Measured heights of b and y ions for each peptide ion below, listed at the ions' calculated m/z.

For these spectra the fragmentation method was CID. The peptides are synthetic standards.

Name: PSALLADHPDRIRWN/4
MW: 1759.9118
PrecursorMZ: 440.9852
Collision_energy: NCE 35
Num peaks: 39
133.061 17 y1
185.092 131 b2
238.124 52 y3(2+)
248.814 14 y5(3+)
256.129 61 b3
287.156 2 y6(3+)
319.140 21 y2
319.507 21 y7(3+)
365.193 511 y8(3+)
369.213 174 b4
372.717 113 y5(2+)
391.872 221 b11(3+)
403.214 144 b8(2+)
403.535 194 y9(3+)
427.215 222 y10(3+)
430.230 56 y6(2+)
464.909 282 y11(3+)
475.241 35 y3
478.757 956 y7(2+)
481.600 115 b13(3+)
482.297 191 b5
502.604 335 y12(3+)
509.254 102 b10(2+)
526.283 522 y13(3+)
547.286 704 y8(2+)
553.334 178 b6
555.294 999 y14(3+)
587.304 31 b11(2+)
588.325 112 y4
604.800 305 y9(2+)
640.318 931 y10(2+)
668.361 193 b7
696.860 493 y11(2+)
744.426 133 y5
753.402 168 y12(2+)
805.420 2 b8
832.437 1 y14(2+)
859.453 1 y6
956.506 1 y7

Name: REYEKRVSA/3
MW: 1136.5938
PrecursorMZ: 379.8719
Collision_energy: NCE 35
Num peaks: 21
177.087 198 y2
216.632 4 y4(2+)
225.111 10 b3(2+)
276.155 46 y3
280.679 972 y5(2+)
286.151 613 b2
289.632 19 b4(2+)
345.201 47 y6(2+)
426.732 797 y7(2+)
431.730 295 b6(2+)
432.257 712 y4
449.214 522 b3
481.264 278 b7(2+)
491.254 35 y8(2+)
524.780 510 b8(2+)
560.352 439 y5
578.257 999 b4
689.394 54 y6
706.352 10 b5
852.457 18 y7
862.453 3 b6

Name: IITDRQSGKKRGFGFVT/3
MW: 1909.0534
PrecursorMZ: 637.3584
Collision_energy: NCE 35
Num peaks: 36
219.134 15 y2
227.175 62 b2
300.179 12 b5(2+)
328.223 24 b3
366.202 7 y3
392.211 1 y7(2+)
423.224 15 y4
436.235 17 b8(2+)
443.250 38 b4
456.259 58 y8(2+)
500.283 250 b9(2+)
520.306 45 y9(2+)
570.292 76 y5
592.333 124 y11(2+)
599.351 267 b5
627.314 16 y6
642.381 6 b11(2+)
656.362 29 y12(2+)
670.891 27 b12(2+)
727.410 118 b6
734.413 220 y13(2+)
744.426 62 b13(2+)
772.936 64 b14(2+)
783.415 788 y7
814.442 35 b7
842.450 583 y15(2+)
846.471 686 b15(2+)
871.463 39 b8
896.005 999 b16(2+)
898.992 128 y16(2+)
911.510 53 y8
999.558 80 b9
1039.605 14 y9
1096.626 4 y10
1127.653 2 b10
1183.658 5 y11

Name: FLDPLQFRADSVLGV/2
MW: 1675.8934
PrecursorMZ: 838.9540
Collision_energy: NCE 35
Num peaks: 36
261.160 20 b2
288.192 66 y3
376.187 120 b3
387.260 16 y4
473.239 13 b4
474.292 33 y5
482.267 2 y9(2+)
509.279 2 b8(2+)
546.296 12 y10(2+)
586.324 42 b5
589.319 12 y6
602.311 22 b10(2+)
645.828 47 b11(2+)
651.364 609 y12(2+)
660.356 24 y7
695.362 689 b12(2+)
708.878 162 y13(2+)
714.382 158 b6
751.904 999 b13(2+)
765.420 32 y14(2+)
780.414 528 b14(2+)
816.457 243 y8
861.451 77 b7
963.526 191 y9
1017.552 59 b8
1088.589 52 b9
1091.584 95 y10
1203.616 128 b10
1204.668 82 y11
1290.648 56 b11
1301.721 249 y12
1389.716 370 b12
1416.748 89 y13
1502.800 17 b13
1529.832 2 y14
1559.822 2 b14

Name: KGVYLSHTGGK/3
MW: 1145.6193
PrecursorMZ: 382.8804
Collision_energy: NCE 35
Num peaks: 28
131.081 12 y3(2+)
143.100 10 b3(2+)
147.113 64 y1
186.124 17 b2
204.134 21 y2
250.135 88 y5(2+)
261.156 132 y3
281.173 36 b5(2+)
285.192 24 b3
293.651 129 y6(2+)
324.689 44 b6(2+)
350.193 33 y7(2+)
362.203 233 y4
393.219 38 b7(2+)
431.725 208 y8(2+)
448.255 86 b4
472.253 62 b9(2+)
481.259 119 y9(2+)
499.262 93 y5
500.764 239 b10(2+)
509.769 999 y10(2+)
561.340 53 b5
586.294 149 y6
648.372 48 b6
699.378 53 y7
785.430 4 b7
862.442 31 y8
886.478 2 b8

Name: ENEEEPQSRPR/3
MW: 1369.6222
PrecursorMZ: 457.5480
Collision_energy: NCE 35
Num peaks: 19
175.119 63 y1
214.640 10 y3(2+)
244.093 29 b2
258.156 26 y4(2+)
272.172 56 y2
322.185 16 y5(2+)
370.712 999 y6(2+)
373.135 30 b3
428.273 121 y3
435.233 665 y7(2+)
499.754 246 y8(2+)
515.305 26 y4
564.276 276 y9(2+)
598.763 32 b10(2+)
621.297 67 y10(2+)
631.221 7 b5
643.363 13 y5
728.273 3 b6
740.416 8 y6

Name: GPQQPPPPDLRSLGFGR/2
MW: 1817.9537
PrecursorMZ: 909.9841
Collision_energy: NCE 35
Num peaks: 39
283.140 33 b3
379.209 18 y3
411.199 90 b4
436.230 37 y4
453.269 81 y8(2+)
508.251 77 b5
549.314 49 y5
559.309 21 y10(2+)
592.315 26 b11(2+)
605.304 58 b6
607.836 123 y11(2+)
635.831 23 b12(2+)
636.346 198 y6
656.362 131 y12(2+)
692.373 16 b13(2+)
702.357 28 b7
704.888 999 y13(2+)
768.918 246 y14(2+)
792.448 50 y7
794.418 16 b15(2+)
799.410 29 b8
832.947 170 y15(2+)
881.473 220 y16(2+)
905.532 9 y8
914.437 38 b9
1020.559 31 y9
1027.521 28 b10
1117.611 40 y10
1183.622 66 b11
1214.664 51 y11
1270.654 42 b12
1311.717 149 y12
1383.738 22 b13
1408.770 235 y13
1440.759 17 b14
1536.828 20 y14
1587.828 22 b15
1644.849 86 b16
1664.887 2 y15

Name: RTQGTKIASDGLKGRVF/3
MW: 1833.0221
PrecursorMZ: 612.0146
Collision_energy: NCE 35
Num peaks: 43
211.132 8 y3(2+)
222.122 8 b4(2+)
258.156 20 b2
265.155 101 y2
272.646 4 b5(2+)
303.690 87 y5(2+)
336.693 6 b6(2+)
360.232 13 y6(2+)
386.215 71 b3
388.742 438 y7(2+)
393.235 191 b7(2+)
421.256 124 y3
428.754 161 b8(2+)
443.236 72 b4
446.256 107 y8(2+)
472.270 141 b9(2+)
478.277 634 y4
489.772 148 y9(2+)
529.783 999 b10(2+)
544.284 583 b5
558.294 195 b11(2+)
581.833 247 y11(2+)
606.372 667 y5
614.836 14 b12(2+)
672.379 327 b6
678.883 214 b13(2+)
696.404 111 y13(2+)
707.394 27 b14(2+)
719.456 124 y6
724.915 48 y14(2+)
776.478 702 y7
785.445 544 b15(2+)
785.463 544 b7
839.468 170 y16(2+)
856.500 95 b8
891.505 197 y8
943.532 61 b9
978.537 267 y9
1049.574 164 y10
1058.559 315 b10
1162.658 28 y11
1228.664 11 b12
1448.822 4 y14

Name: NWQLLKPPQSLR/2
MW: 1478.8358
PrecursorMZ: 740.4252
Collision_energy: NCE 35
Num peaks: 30
288.203 1 y2
301.130 32 b2
349.203 3 y6(2+)
375.235 8 y3
392.229 1 b6(2+)
413.251 9 y7(2+)
429.188 156 b3
440.756 2 b7(2+)
469.793 3 y8(2+)
489.282 1 b8(2+)
503.294 3 y4
526.335 21 y9(2+)
542.272 181 b4
553.311 2 b9(2+)
590.364 51 y10(2+)
600.346 22 y5
653.369 5 b11(2+)
655.356 126 b5
683.404 31 y11(2+)
697.399 999 y6
783.451 11 b6
825.494 249 y7
880.504 10 b7
938.578 155 y8
977.557 5 b8
1051.662 110 y9
1105.615 4 b9
1179.721 25 y10
1192.647 3 b10
1305.731 10 b11

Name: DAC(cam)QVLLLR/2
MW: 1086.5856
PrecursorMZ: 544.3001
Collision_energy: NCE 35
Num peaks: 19
175.119 169 y1
187.071 27 b2
288.203 460 y2
307.223 1 y5(2+)
347.102 204 b3
371.253 6 y6(2+)
401.287 847 y3
451.268 999 y7(2+)
475.161 130 b4
486.787 44 y8(2+)
514.371 762 y4
574.229 456 b5
613.440 341 y5
687.313 542 b6
741.498 429 y6
800.397 426 b7
901.529 115 y7
913.481 423 b8
972.566 1 y8

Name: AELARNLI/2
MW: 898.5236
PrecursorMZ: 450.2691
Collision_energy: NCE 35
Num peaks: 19
132.102 77 y1
201.087 485 b2
245.186 36 y2
258.169 1 y4(2+)
271.158 7 b5(2+)
314.171 183 b3
328.180 32 b6(2+)
350.229 410 y6(2+)
359.229 28 y3
384.722 909 b7(2+)
385.208 291 b4
414.751 41 y7(2+)
515.330 169 y4
541.309 101 b5
586.367 500 y5
655.352 123 b6
699.451 999 y6
768.436 698 b7
828.494 6 y7

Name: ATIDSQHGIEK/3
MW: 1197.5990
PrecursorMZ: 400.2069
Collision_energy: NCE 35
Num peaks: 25
147.113 6 y1
173.092 87 b2
195.123 1 y3(2+)
276.155 2 y2
286.176 2 b3
292.164 6 y5(2+)
356.193 5 y6(2+)
389.239 27 y3
399.709 3 y7(2+)
446.261 10 y4
457.222 156 y8(2+)
462.233 2 b9(2+)
488.235 2 b5
513.764 999 y9(2+)
526.754 8 b10(2+)
564.288 74 y10(2+)
583.320 10 y5
616.294 1 b6
711.378 1 y6
753.353 1 b7
798.410 2 y7
810.374 1 b8
913.437 1 y8
923.458 1 b9
1052.501 1 b10

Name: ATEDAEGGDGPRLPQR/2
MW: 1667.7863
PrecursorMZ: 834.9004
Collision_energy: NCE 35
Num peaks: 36
302.135 6 b3
303.178 4 y2
400.230 145 y3
417.162 23 b4
469.762 11 y8(2+)
488.199 29 b5
498.273 18 y9(2+)
513.314 130 y4
526.783 336 y10(2+)
591.305 23 y11(2+)
617.241 73 b6
626.823 970 y12(2+)
635.289 9 b13(2+)
669.415 12 y5
674.263 34 b7
684.337 221 y13(2+)
731.284 14 b8
747.845 7 b15(2+)
748.858 26 y14(2+)
766.468 23 y6
799.382 26 y15(2+)
823.490 999 y7
846.311 99 b9
903.333 14 b10
938.517 6 y8
995.538 3 y9
1000.385 3 b11
1052.560 17 y10
1156.487 59 b12
1181.602 2 y11
1252.639 16 y12
1269.571 88 b13
1366.623 3 b14
1367.666 2 y13
1494.682 63 b15
1496.709 1 y14

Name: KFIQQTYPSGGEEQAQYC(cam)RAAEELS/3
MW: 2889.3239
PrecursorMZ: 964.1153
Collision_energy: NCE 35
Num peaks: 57
276.171 1 b2
323.190 1 b5(2+)
348.177 12 y3
388.201 2 y7(2+)
389.255 8 b3
455.245 3 b7(2+)
477.219 22 y4
517.313 12 b4
548.256 10 y5
604.309 7 b11(2+)
613.777 4 y10(2+)
619.293 6 y6
645.372 11 b5
649.296 3 y11(2+)
668.830 19 b12(2+)
713.325 6 y12(2+)
733.352 14 b13(2+)
746.420 37 b6
775.394 37 y7
797.381 39 b14(2+)
832.899 73 b15(2+)
842.368 47 y14(2+)
870.878 12 y15(2+)
896.929 133 b16(2+)
899.389 28 y16(2+)
909.483 253 b7
935.425 42 y8
942.905 20 y17(2+)
978.460 61 b17(2+)
991.431 279 y18(2+)
1006.536 2 b8
1058.476 74 b18(2+)
1072.963 60 y19(2+)
1093.568 15 b9
1098.488 45 y9
1123.487 22 y20(2+)
1136.526 130 b19(2+)
1150.589 11 b10
1172.045 234 b20(2+)
1207.563 653 b21(2+)
1207.611 653 b11
1226.547 27 y10
1251.546 34 y22(2+)
1272.085 507 b22(2+)
1297.584 18 y11
1308.088 2 y23(2+)
1336.606 999 b23(2+)
1336.653 999 b12
1393.148 8 b24(2+)
1425.643 3 y12
1465.696 11 b13
1554.685 2 y13
1593.754 5 b14
1664.792 3 b15
1683.728 1 y14
1792.850 1 b16
1884.803 1 y17